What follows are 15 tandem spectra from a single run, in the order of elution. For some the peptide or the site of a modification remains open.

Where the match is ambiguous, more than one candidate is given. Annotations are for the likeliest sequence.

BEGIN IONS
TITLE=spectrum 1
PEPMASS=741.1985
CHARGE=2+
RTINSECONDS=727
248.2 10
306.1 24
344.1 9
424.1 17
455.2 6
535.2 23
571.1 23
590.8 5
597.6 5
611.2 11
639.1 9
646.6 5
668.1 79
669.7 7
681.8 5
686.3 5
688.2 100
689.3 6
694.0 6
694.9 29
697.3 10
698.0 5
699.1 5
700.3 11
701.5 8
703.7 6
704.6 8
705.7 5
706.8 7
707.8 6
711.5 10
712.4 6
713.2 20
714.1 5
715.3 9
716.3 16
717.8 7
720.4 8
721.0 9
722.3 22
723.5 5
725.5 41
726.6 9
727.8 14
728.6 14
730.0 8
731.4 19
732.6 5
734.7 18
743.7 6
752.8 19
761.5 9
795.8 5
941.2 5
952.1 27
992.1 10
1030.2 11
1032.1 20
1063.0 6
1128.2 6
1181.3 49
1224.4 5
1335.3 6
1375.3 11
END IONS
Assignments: nothing assigned
Match: no confident match

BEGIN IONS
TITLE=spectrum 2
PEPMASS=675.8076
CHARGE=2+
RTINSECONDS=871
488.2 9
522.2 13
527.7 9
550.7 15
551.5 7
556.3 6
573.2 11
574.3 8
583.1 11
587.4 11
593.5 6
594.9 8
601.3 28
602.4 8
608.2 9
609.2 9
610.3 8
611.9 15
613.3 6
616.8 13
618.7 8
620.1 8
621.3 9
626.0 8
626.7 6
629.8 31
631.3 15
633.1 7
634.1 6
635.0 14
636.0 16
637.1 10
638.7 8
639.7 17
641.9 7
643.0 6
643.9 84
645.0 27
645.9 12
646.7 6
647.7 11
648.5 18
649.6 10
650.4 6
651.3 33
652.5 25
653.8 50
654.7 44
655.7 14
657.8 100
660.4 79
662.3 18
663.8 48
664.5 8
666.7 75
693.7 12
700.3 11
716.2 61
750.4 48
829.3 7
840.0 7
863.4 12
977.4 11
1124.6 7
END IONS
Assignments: 522.2 is y4 | 651.3 is y5 | 700.3 is b4 | 829.3 is b5 | 633.1 is y5-18 | 488.2 is b2-18 | 666.7 is precursor-18^2
Match: [TMT6plex]-M[Oxidation]EGHEAM[Oxidation]ER
Confidence in the match: moderate
Could also be: none

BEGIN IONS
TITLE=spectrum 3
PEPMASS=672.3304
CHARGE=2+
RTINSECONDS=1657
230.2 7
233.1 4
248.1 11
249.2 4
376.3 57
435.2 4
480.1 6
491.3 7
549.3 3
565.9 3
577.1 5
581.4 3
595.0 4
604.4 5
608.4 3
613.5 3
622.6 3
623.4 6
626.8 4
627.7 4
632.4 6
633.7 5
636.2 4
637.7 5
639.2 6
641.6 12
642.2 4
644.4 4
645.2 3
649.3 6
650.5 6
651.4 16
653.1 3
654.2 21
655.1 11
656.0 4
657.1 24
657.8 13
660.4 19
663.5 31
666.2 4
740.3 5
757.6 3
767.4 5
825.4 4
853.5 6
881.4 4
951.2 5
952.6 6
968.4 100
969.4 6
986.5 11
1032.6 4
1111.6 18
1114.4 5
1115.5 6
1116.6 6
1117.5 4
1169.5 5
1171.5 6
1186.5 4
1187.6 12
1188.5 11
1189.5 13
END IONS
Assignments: nothing assigned
Match: unidentified

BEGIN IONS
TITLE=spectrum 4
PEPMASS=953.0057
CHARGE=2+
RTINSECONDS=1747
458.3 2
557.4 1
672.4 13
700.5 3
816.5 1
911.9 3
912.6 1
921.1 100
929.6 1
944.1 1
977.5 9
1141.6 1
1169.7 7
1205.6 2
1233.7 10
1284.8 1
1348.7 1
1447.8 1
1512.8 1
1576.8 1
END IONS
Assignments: 700.5 is y7 | 1233.7 is y12 | 458.3 is b2 | 557.4 is b3 | 672.4 is b4 | 816.5 is b6 | 929.6 is b7 | 1205.6 is b9
Match: [TMT6plex]-VEVDGSIM[Oxidation]EGGGQILR
Confidence in the match: high
Could also be: none

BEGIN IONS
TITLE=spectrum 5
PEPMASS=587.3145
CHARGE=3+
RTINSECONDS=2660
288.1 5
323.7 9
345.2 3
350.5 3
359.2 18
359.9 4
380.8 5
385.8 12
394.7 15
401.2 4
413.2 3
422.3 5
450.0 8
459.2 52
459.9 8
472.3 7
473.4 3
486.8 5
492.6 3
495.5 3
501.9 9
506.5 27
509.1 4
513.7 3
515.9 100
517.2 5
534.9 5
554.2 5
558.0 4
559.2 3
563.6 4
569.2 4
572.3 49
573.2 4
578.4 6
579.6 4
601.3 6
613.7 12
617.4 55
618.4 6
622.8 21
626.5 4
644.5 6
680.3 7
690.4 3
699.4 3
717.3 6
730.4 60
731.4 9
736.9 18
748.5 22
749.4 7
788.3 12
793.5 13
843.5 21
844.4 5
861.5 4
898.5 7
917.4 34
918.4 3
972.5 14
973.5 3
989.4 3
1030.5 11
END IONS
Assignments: nothing assigned
Match: no confident match

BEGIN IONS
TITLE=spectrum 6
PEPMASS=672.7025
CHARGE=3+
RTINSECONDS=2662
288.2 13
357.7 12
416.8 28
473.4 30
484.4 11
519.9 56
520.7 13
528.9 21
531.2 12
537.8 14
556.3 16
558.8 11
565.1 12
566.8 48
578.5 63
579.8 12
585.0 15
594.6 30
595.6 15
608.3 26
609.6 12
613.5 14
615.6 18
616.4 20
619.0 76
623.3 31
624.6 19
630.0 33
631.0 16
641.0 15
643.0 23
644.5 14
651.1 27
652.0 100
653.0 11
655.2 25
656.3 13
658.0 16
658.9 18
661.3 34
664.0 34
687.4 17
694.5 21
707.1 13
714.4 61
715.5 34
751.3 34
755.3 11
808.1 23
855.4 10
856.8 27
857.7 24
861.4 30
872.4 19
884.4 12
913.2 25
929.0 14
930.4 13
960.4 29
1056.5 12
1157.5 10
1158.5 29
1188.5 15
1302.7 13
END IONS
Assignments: 714.4 is y5 | 357.7 is y5^2 | 861.4 is y6 | 960.4 is y7 | 566.8 is y9^2 | 884.4 is b6 | 1056.5 is b8 | 528.9 is b8^2 | 578.5 is b9^2 | 1302.7 is b10 | 652.0 is b10^2 | 484.4 is b7-18^2 | 519.9 is b8-18^2 | 643.0 is b10-18^2 | 755.3 is b5 or b12-18^2 | 715.5 is y5 M+1
Match: [TMT6plex]-LIEAVETAVM[Oxidation]PQWQR
Confidence in the match: high
Could also be: none

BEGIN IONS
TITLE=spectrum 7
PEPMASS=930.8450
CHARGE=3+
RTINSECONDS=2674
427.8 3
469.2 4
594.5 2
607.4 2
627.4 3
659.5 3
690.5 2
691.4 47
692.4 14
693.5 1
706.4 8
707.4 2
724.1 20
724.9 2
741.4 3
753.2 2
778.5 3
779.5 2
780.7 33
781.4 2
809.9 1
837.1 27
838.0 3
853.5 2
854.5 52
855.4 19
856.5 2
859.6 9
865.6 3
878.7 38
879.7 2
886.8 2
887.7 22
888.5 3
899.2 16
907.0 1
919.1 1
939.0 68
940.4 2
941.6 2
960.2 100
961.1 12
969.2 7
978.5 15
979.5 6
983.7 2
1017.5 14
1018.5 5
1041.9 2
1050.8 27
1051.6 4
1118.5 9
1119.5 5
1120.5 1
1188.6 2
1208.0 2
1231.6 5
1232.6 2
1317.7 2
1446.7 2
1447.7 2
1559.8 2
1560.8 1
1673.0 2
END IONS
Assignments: 691.4 is y4 | 854.5 is y5 | 427.8 is y5^2 | 1017.5 is y6 | 1118.5 is y7 | 1231.6 is y8 | 706.4 is b4 | 978.5 is b7 | 1317.7 is b10 | 659.5 is b10^2 | 1446.7 is b11 | 724.1 is b11^2 | 1559.8 is b12 | 780.7 is b12^2 | 1673.0 is b13 | 837.1 is b13^2 | 887.7 is b14^2 | 969.2 is b15^2 | 1050.8 is b16^2 | 878.7 is b14-18^2 | 960.2 is b15-18^2 | 692.4 is y4 M+1 | 707.4 is b4 M+1 | 855.4 is y5 M+1 | 979.5 is b7 M+1 | 1018.5 is y6 M+1 | 1119.5 is y7 M+1 | 1232.6 is y8 M+1 | 1447.7 is b11 M+1 | 1560.8 is b12 M+1
Match: [TMT6plex]-TYLVSGQPLEEIITYYPAM[Oxidation]K[TMT6plex]
Confidence in the match: very high
Could also be: none

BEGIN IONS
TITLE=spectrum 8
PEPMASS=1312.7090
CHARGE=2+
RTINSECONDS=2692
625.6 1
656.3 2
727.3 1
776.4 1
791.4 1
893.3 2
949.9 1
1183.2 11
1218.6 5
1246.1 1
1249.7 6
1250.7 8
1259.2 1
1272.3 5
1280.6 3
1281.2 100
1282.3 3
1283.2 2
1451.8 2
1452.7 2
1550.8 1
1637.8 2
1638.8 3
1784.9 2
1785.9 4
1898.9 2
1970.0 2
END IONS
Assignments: 791.4 is y7 | 1249.7 is y9 | 1451.8 is y11 | 1550.8 is y12 | 1183.2 is y20^2 | 1218.6 is y21^2 | 656.3 is b6 | 727.3 is b7 | 1452.7 is y11 M+1
Match: [Acetyl]-M[Oxidation]APGQLALFSVSDK[TMT6plex]TGLVEFAR
Confidence in the match: high
Could also be: none

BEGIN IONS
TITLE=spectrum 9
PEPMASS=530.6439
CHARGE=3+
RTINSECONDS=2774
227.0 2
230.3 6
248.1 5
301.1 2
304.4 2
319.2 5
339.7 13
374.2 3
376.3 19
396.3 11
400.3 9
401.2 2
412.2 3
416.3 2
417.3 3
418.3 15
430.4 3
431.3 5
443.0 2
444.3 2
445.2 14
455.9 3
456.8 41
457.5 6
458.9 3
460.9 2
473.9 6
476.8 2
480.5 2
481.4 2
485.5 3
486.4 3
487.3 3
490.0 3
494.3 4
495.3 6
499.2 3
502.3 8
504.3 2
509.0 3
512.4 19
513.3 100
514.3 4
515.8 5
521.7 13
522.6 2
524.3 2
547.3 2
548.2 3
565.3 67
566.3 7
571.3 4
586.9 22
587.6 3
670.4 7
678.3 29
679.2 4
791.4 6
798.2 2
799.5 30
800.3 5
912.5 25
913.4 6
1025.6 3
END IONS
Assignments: 418.3 is y3 | 565.3 is y4 | 678.3 is y5 | 339.7 is y5^2 | 791.4 is y6 | 396.3 is y6^2 | 460.9 is y7^2 | 571.3 is b3 | 670.4 is b4 | 799.5 is b5 | 400.3 is b5^2 | 912.5 is b6 | 456.8 is b6^2 | 1025.6 is b7 | 513.3 is b7^2 | 586.9 is b8^2 | 547.3 is y4-18 | 548.2 is y4-17 | 566.3 is y4 M+1 | 679.2 is y5 M+1 | 800.3 is b5 M+1 | 913.4 is b6 M+1
Match: [TMT6plex]-ILDVEIIFNER
Confidence in the match: very high
Could also be: none

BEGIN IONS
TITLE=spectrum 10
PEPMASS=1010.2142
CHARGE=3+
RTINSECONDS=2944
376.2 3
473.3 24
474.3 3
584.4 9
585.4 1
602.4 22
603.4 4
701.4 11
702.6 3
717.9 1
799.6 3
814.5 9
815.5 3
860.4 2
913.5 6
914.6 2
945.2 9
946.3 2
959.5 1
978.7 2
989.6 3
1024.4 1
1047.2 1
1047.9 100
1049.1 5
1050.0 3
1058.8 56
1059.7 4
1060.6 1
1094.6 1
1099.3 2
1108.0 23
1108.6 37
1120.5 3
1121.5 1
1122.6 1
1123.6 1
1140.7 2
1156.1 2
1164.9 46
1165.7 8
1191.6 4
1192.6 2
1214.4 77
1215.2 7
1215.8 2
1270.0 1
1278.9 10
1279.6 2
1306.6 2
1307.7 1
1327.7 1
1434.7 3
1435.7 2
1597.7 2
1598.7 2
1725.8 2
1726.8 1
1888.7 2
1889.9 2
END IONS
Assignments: 376.2 is y1 | 473.3 is y2 | 602.4 is y3 | 701.4 is y4 | 814.5 is y5 | 913.5 is y6 | 1140.7 is y8 | 1279.6 is y19^2 | 860.4 is b5 | 989.6 is b6 | 1120.5 is b7 | 1191.6 is b8 | 1306.6 is b9 | 1434.7 is b10 | 1597.7 is b11 | 799.6 is b11^2 | 1725.8 is b12 | 945.2 is b13^2 | 1058.8 is b15^2 | 1108.0 is b16^2 | 1164.9 is b17^2 | 1214.4 is b18^2 | 1278.9 is b19^2 | 584.4 is y3-18 | 474.3 is y2 M+1 | 585.4 is y3-18 M+1 | 603.4 is y3 M+1 | 702.6 is y4 M+1 | 815.5 is y5 M+1 | 914.6 is y6 M+1 | 1121.5 is b7 M+1 | 1192.6 is b8 M+1 | 1307.7 is b9 M+1 | 1435.7 is b10 M+1 | 1598.7 is b11 M+1 | 1726.8 is b12 M+1
Match: [TMT6plex]-LEQLFEMADQYQYQVVLVEPK[TMT6plex]
Confidence in the match: very high
Could also be: none

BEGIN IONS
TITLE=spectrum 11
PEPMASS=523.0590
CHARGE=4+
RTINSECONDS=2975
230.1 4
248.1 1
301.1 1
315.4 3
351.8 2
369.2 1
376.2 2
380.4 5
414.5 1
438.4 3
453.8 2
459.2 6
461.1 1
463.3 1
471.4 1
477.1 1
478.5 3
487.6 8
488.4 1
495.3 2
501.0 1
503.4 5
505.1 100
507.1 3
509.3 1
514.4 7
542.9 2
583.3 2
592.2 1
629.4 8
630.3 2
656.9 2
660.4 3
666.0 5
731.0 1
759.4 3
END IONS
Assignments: 629.4 is y5 | 315.4 is y5^2 | 478.5 is y8^2 | 542.9 is y9^2 | 666.0 is y11^2 | 660.4 is b4 | 759.4 is b5 | 514.4 is y4-18 | 630.3 is y5 M+1
Match: [TMT6plex]-VFLAVFVEQPTPFLPR
Confidence in the match: high
Could also be: none

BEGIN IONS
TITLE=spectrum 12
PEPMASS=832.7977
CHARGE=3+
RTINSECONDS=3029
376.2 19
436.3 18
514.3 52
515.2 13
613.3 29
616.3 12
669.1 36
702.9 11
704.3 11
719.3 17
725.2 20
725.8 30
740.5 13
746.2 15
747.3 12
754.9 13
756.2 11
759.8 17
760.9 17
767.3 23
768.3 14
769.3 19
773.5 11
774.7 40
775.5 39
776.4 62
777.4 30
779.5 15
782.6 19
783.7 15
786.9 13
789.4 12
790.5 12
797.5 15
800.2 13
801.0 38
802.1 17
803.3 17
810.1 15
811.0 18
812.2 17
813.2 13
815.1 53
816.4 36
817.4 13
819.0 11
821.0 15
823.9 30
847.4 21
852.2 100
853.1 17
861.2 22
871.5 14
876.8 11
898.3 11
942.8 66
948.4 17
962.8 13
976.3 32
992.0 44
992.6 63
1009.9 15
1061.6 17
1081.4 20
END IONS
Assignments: 514.3 is y5 | 613.3 is y6 | 776.4 is y7 | 847.4 is y8 | 948.4 is y9 | 669.1 is b10^2 | 774.7 is b12^2 | 861.2 is b14^2 | 992.0 is b16^2 | 852.2 is b14-18^2 | 942.8 is b15^2 or y17^2 | 515.2 is y5 M+1 | 777.4 is y7 M+1
Match: [TMT6plex]-VIVAEFDSFVLVTAYVPNAGR
Confidence in the match: high
Could also be: none

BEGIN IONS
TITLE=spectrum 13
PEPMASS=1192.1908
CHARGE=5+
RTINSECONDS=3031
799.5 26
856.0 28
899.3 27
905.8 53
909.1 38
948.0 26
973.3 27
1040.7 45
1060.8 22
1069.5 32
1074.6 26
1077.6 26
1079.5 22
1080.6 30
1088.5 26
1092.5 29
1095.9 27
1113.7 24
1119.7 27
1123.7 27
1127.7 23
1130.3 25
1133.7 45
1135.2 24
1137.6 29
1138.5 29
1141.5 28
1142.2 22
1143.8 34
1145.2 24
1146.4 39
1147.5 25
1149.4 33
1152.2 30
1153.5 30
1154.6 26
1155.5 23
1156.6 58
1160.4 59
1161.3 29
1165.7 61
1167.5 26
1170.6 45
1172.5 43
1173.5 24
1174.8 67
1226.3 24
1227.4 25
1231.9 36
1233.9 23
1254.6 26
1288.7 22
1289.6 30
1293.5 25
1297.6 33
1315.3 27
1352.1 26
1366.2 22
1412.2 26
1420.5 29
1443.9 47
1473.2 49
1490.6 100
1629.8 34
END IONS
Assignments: nothing assigned
Match: unassigned

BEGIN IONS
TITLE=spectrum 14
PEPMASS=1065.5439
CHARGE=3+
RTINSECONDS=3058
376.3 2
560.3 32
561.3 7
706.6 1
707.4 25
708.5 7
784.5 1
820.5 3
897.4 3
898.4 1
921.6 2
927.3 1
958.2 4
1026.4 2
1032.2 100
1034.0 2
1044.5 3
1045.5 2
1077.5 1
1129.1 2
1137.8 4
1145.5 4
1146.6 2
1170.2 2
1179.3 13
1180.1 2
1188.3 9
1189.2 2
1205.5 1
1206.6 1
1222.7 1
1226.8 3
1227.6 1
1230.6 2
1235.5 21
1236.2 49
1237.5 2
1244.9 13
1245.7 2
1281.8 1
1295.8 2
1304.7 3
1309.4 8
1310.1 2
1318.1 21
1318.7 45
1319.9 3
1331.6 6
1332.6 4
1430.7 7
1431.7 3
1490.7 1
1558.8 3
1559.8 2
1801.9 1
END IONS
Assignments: 376.3 is y1 | 560.3 is y3 | 707.4 is y4 | 820.5 is y5 | 897.4 is b5 | 1044.5 is b6 | 1145.5 is b7 | 1331.6 is b8 | 1430.7 is b9 | 1558.8 is b10 | 1801.9 is b12 | 958.2 is b13^2 | 1188.3 is b17^2 | 1244.9 is b18^2 | 1318.1 is b19^2 | 1179.3 is b17-18^2 | 1235.5 is b18-18^2 | 1309.4 is b19-18^2 | 561.3 is y3 M+1 | 708.5 is y4 M+1 | 898.4 is b5 M+1 | 1045.5 is b6 M+1 | 1146.6 is b7 M+1 | 1332.6 is b8 M+1 | 1431.7 is b9 M+1 | 1559.8 is b10 M+1
Match: [TMT6plex]-YIDYLM[Oxidation]TWVQDQLDDETLFPSK[TMT6plex]
Confidence in the match: very high
Could also be: none

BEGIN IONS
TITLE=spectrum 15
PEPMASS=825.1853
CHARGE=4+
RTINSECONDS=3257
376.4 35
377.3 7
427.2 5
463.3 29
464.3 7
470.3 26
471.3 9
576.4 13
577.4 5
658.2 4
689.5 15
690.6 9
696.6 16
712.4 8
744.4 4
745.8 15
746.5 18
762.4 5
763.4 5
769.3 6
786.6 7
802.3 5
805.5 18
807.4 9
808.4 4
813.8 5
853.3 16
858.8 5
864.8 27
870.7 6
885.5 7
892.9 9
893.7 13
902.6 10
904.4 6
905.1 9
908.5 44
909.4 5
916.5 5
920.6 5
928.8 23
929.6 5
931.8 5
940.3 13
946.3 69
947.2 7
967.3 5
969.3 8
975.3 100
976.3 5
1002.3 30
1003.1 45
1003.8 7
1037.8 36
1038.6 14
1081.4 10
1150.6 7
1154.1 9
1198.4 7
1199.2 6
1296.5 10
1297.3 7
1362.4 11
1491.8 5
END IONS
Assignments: 376.4 is y1 | 463.3 is y2 | 576.4 is y3 | 689.5 is y4 | 658.2 is b4 | 786.6 is b5 | 885.5 is b6 | 696.6 is b10^2 | 892.9 is b13^2 | 928.8 is b14^2 | 1002.3 is b15^2 | 1037.8 is b16^2 | 1081.4 is b17^2 | 769.3 is b5-17 | 377.3 is y1 M+1 | 464.3 is y2 M+1 | 577.4 is y3 M+1
Match: [TMT6plex]-VDLTQVM[Oxidation]DDEVFM[Oxidation]AFASYATIILSK[TMT6plex]
Confidence in the match: high
Could also be: none

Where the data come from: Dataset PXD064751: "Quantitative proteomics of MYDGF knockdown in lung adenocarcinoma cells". The analysed material came from Homo sapiens. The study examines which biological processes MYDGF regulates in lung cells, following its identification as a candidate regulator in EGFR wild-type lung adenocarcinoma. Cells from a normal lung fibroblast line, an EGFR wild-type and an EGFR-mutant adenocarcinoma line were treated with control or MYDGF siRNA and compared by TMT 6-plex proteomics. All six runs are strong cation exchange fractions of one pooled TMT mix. Protein in TEABC, TCEP reduction, MMTS alkylation, trypsin digestion, TMT 6-plex labelling and pooling; SCX fractionation then nano reversed-phase C18 LC-MS/MS on an Orbitrap Fusion Lumos. The digesting enzyme was trypsin. MS instrument: Orbitrap Fusion Lumos | fragmentation: CID. Fragment tolerance: 0.5 m/z.